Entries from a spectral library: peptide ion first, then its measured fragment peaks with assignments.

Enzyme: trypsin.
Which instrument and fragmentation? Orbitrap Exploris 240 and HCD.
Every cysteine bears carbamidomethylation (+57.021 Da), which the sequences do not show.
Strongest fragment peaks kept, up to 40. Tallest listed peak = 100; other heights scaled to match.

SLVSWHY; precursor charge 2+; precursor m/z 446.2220
110.071	43	immonium H
120.081	8	?
125.010	2	?
129.102	6	?
136.076	5	immonium Y
138.066	4	?
147.113	2	?
149.046	3	?
150.047	2	?
156.077	4	?
159.091	10	immonium W
173.128	100	a2
173.147	5	?
175.119	6	?
185.167	4	?
201.123	25	b2
224.923	2	?
238.128	2	?
246.125	3	?
273.134	2	?
296.147	3	?
301.130	5	y2-H2O
307.120	3	?
319.140	47	y2
324.147	6	WH internal
331.210	13	?
342.020	4	?
359.027	3	?
360.030	11	?
393.168	3	SWH-H2O internal
411.178	7	SWH internal
412.822	2	?
482.251	7	?
505.218	4	y3
510.242	3	VSWH internal
549.010	2	?
592.247	8	y4
691.320	9	y5
Probability: 95%